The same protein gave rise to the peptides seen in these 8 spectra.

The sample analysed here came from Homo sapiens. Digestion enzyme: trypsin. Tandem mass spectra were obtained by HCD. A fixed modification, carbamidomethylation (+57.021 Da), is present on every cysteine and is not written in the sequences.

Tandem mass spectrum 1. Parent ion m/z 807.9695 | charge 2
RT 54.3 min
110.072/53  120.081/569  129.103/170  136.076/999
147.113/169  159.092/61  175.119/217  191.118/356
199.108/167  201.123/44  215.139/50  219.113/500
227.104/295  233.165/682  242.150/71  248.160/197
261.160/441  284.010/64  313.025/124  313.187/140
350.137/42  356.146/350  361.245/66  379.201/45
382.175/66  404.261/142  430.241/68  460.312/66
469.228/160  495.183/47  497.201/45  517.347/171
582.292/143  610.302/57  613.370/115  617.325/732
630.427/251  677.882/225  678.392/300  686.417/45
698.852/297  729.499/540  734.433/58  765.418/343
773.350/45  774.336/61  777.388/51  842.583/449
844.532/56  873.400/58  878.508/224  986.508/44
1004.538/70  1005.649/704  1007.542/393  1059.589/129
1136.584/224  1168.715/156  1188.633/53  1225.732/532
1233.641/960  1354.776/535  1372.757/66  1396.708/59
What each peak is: y1+ 175.119 | y3+ 404.261 | y4+ 517.347 | y5+ 630.427 | y6+ 729.499 | y7+ 842.583 | y8+ 1005.649 | y9+ 1168.715 | y10+ 1225.732 | y10++ 613.370 | y11+ 1354.776 | y12++ 734.433 | b2+ 261.160 | b6+ 773.350 | a2+ 233.165 | internal-IT 215.139 | internal-EGY 350.137 | imm(F) 120.081 | imm(Y) 136.076
Likeliest peptide: FLEGYYIVLITKR - secure

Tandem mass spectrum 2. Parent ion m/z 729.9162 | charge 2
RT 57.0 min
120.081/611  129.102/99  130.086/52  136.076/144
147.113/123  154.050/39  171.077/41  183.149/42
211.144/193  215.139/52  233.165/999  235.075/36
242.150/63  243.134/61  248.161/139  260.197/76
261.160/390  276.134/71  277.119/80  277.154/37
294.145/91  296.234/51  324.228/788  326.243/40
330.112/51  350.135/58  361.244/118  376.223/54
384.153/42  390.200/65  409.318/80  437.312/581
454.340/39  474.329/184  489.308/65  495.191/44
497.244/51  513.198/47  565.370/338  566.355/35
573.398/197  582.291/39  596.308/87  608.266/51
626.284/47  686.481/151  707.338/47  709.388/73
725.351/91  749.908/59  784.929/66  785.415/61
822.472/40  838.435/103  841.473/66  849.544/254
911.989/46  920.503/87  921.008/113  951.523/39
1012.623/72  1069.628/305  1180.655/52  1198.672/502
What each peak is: y1+ 147.113 | y2+ 248.161 | y3+ 361.244 | y4+ 474.329 | y5+ 573.398 | y6+ 686.481 | y7+ 849.544 | y9+ 1069.628 | y10+ 1198.672 | b2+ 261.160 | b3+ 390.200 | y1-H2O+ 129.102 | y1-NH3+ 130.086 | y10-H2O+ 1180.655 | a2+ 233.165 | internal-IT 215.139 | internal-LE 243.134 | internal-YI 277.154 | internal-IVL 326.243 | internal-EGY 350.135 | internal-YIV 376.223 | internal-GYY 384.153 | internal-YIVL 489.308 | internal-EGYY 513.198 | imm(F) 120.081 | imm(Y) 136.076
Likeliest peptide: FLEGYYIVLITK - secure

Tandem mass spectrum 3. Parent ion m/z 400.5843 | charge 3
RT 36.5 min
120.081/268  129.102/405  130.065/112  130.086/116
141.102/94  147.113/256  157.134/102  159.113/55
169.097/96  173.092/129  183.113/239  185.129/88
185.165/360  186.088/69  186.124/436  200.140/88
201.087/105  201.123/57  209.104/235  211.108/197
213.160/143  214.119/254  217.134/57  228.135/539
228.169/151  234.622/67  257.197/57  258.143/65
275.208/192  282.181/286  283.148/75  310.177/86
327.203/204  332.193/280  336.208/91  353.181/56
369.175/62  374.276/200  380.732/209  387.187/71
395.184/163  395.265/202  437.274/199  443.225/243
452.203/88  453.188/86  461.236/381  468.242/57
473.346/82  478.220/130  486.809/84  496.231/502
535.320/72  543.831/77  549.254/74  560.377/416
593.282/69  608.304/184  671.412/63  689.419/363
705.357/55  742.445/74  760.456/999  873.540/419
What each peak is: y1+ 147.113 | y2+ 275.208 | y3+ 374.276 | y4+ 473.346 | y5+ 560.377 | y6+ 689.419 | y7+ 760.456 | y7++ 380.732 | y8+ 873.540 | y8++ 437.274 | y9++ 486.809 | y10++ 543.831 | b2+ 228.135 | b3+ 327.203 | y1-H2O+ 129.102 | y1-NH3+ 130.086 | y2-H2O+ 257.197 | y6-H2O+ 671.412 | y6-H2O++ 336.208 | y7-H2O+ 742.445 | y10-NH3++ 535.320 | b2-NH3+ 211.108 | b3-NH3+ 310.177 | a2+ 200.140 | internal-IA-CO 157.134 | internal-AE-CO 173.092 | internal-IA 185.129 | internal-VI-CO 185.165 | internal-NV-CO 186.124 | internal-AE 201.087 | internal-VI 213.160 | internal-NV 214.119 | internal-VK 228.169 | internal-AESV 387.187
Likeliest peptide: LNVIAESVVKK - secure

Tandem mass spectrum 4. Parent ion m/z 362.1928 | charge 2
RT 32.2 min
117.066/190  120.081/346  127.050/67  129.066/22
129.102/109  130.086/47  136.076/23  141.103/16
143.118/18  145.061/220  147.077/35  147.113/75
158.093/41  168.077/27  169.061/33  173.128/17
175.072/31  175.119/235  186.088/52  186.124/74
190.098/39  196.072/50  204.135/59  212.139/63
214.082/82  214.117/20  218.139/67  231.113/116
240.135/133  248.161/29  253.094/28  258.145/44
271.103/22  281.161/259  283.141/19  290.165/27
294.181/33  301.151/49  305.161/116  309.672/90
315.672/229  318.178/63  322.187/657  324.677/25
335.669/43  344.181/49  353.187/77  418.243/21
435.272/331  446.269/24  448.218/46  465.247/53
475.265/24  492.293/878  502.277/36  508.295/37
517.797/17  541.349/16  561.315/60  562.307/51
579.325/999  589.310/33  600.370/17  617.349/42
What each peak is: y1+ 175.119 | y2+ 322.187 | y3+ 435.272 | y4+ 492.293 | y5+ 579.325 | y5++ 290.165 | b2+ 145.061 | y1-NH3+ 158.093 | y2-NH3+ 305.161 | y3-NH3+ 418.243 | y4-NH3+ 475.265 | y5-H2O+ 561.315 | y5-H2O++ 281.161 | y6-H2O++ 324.677 | b2-H2O+ 127.050 | b3-H2O+ 214.082 | b4-H2O+ 271.103 | a2+ 117.066 | parent-H2O++ 353.187 | internal-SS-CO 147.077 | internal-SS 175.072 | internal-SGL-H2O 240.135 | internal-SGL 258.145 | imm(F) 120.081
Likeliest peptide: GSSGLFR - secure

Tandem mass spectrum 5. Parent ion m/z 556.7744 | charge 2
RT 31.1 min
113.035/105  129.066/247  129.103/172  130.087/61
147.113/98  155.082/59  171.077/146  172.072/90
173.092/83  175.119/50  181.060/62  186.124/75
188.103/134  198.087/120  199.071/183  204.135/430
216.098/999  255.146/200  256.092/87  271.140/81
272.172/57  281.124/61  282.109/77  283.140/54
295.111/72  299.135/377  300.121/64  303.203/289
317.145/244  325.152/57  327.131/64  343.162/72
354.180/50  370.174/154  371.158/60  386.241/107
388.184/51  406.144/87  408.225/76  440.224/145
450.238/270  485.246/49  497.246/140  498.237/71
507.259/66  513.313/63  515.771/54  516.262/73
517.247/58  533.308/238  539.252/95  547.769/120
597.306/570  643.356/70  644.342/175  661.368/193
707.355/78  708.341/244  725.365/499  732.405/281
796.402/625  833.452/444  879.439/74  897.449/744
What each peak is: y1+ 147.113 | y2+ 204.135 | y3+ 303.203 | y4+ 450.238 | y5+ 597.306 | y6+ 725.365 | y7+ 796.402 | y8+ 897.449 | b2+ 216.098 | b3+ 317.145 | b4+ 388.184 | y1-H2O+ 129.103 | y1-NH3+ 130.087 | y2-H2O+ 186.124 | y4-CH4SO+ 386.241 | y5-CH4SO+ 533.308 | y6-CH4SO+ 661.368 | y6-NH3+ 708.341 | y7-CH4SO+ 732.405 | y8-CH4SO+ 833.452 | y8-H2O+ 879.439 | y8-H2O++ 440.224 | y9-H2O++ 497.246 | b2-H2O+ 198.087 | b2-NH3+ 199.071 | b3-H2O+ 299.135 | b3-NH3+ 300.121 | b4-H2O+ 370.174 | b4-NH3+ 371.158 | a2+ 188.103 | parent-H2O++ 547.769 | internal-TA-H2O 155.082 | internal-TA 173.092 | internal-FM(ox) 295.111
Likeliest peptide: TNTAQFM(ox)VGK - secure

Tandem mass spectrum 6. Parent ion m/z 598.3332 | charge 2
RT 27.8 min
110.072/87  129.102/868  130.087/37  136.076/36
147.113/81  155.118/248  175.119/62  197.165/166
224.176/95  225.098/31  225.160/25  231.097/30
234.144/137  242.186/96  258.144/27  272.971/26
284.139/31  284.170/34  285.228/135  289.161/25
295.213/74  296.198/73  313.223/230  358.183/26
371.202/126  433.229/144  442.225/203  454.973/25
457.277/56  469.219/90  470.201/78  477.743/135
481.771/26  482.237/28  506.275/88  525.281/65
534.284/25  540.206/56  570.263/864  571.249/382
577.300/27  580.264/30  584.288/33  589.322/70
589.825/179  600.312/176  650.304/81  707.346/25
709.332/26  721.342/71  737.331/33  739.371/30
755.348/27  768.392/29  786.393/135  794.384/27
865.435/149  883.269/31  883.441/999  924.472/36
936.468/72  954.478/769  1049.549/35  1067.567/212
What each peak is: y1+ 147.113 | y2+ 234.144 | y3+ 371.202 | y5+ 600.312 | y6+ 786.393 | y7+ 883.441 | y7++ 442.225 | y8+ 954.478 | y8++ 477.743 | y9+ 1067.567 | y9++ 534.284 | b2+ 242.186 | b3+ 313.223 | b8++ 481.771 | b9+ 1049.549 | b9++ 525.281 | y1-H2O+ 129.102 | y1-NH3+ 130.087 | y4-NH3+ 482.237 | y6-H2O+ 768.392 | y7-H2O+ 865.435 | y8-H2O+ 936.468 | b2-H2O+ 224.176 | b2-NH3+ 225.160 | b3-H2O+ 295.213 | b3-NH3+ 296.198 | a3+ 285.228 | parent-H2O++ 589.322 | parent-NH3++ 589.825 | internal-HS 225.098 | internal-PW 284.139 | internal-PWTQH 650.304 | internal-PWTQHS 737.331 | imm(H) 110.072
Likeliest peptide: KIAPWTQHSK - secure

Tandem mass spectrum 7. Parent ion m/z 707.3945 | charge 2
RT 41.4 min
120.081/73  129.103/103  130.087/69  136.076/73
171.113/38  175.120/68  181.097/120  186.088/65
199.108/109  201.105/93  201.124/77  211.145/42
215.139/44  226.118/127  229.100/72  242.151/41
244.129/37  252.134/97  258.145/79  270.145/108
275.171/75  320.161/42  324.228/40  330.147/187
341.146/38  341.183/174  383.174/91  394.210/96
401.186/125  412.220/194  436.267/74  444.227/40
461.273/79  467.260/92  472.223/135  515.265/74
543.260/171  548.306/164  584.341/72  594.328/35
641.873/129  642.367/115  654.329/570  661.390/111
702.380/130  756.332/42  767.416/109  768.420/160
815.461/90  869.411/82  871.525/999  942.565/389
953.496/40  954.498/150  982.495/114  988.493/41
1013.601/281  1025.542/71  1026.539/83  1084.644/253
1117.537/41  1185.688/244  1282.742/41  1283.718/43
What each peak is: y2+ 275.171 | y4+ 461.273 | y5+ 548.306 | y6+ 661.390 | y8+ 871.525 | y8++ 436.267 | y9+ 942.565 | y10+ 1013.601 | y11+ 1084.644 | y12+ 1185.688 | y13+ 1282.742 | y13++ 641.873 | b2+ 229.100 | b3+ 330.147 | b4+ 401.186 | b5+ 472.223 | b6+ 543.260 | y1-H2O+ 129.103 | y1-NH3+ 130.087 | y2-NH3+ 258.145 | y12-H2O++ 584.341 | b4-H2O+ 383.174 | a2+ 201.105 | a5+ 444.227 | a6+ 515.265 | internal-PT-CO 171.113 | internal-PT-H2O 181.097 | internal-PT 199.108 | internal-IS 201.124 | internal-PI 211.145 | internal-TAA-H2O 226.118 | internal-TAA 244.129 | internal-PTA-H2O 252.134 | internal-PTA 270.145 | internal-PII 324.228 | internal-PTAA 341.183 | internal-PTAAA 412.220
Likeliest peptide: MPTAAAPIISSVQK - secure

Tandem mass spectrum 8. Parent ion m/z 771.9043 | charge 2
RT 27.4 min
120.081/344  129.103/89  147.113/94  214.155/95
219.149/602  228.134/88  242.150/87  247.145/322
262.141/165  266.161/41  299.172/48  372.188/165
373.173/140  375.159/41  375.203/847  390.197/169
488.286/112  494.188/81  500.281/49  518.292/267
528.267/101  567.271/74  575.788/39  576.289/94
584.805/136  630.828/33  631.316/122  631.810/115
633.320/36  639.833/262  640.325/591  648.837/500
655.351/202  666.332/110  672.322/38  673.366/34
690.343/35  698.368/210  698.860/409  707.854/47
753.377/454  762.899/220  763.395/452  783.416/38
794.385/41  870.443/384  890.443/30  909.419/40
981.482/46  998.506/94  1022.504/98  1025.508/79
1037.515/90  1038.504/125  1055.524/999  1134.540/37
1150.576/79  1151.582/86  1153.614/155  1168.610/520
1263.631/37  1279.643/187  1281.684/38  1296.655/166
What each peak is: y1+ 147.113 | y2+ 262.141 | y3+ 390.197 | y4+ 518.292 | y5+ 655.351 | y6+ 783.416 | y7+ 870.443 | y8+ 998.506 | y9+ 1055.524 | y9++ 528.267 | y10+ 1168.610 | y10++ 584.805 | y11+ 1296.655 | y11++ 648.837 | y12++ 698.368 | b2+ 247.145 | b3+ 375.203 | b4+ 488.286 | b6+ 673.366 | b9+ 1025.508 | b10+ 1153.614 | b11+ 1281.684 | b12++ 698.860 | y1-H2O+ 129.103 | y3-H2O+ 372.188 | y3-NH3+ 373.173 | y4-H2O+ 500.281 | y8-NH3+ 981.482 | y9-H2O+ 1037.515 | y9-NH3+ 1038.504 | y10-H2O+ 1150.576 | y10-NH3+ 1151.582 | y10-NH3++ 576.289 | y11-NH3+ 1279.643 | y11-H2O++ 639.833 | y11-NH3++ 640.325 | b12-NH3++ 690.343 | a2+ 219.149 | parent-H2O++ 762.899 | parent-NH3++ 763.395 | internal-QL-CO 214.155 | internal-VQ 228.134 | internal-QL 242.150 | internal-HK 266.161 | internal-QLG 299.172 | imm(F) 120.081
Likeliest peptide: FVQLGQSQHKQDK - secure

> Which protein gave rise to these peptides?
Polyphosphoinositide phosphatase (FIG4, Q92562).

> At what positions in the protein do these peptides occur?
MPTAAAPIISSVQK (1-14), GSSGLFR (82-88), FLEGYYIVLITK (101-112), FLEGYYIVLITKR (101-113), LNVIAESVVKK (433-443), TNTAQFMVGK (493-502), KIAPWTQHSK (559-568), FVQLGQSQHKQDK (821-833).

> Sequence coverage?
The coverage comes to 78 of 907 residues, or 9%.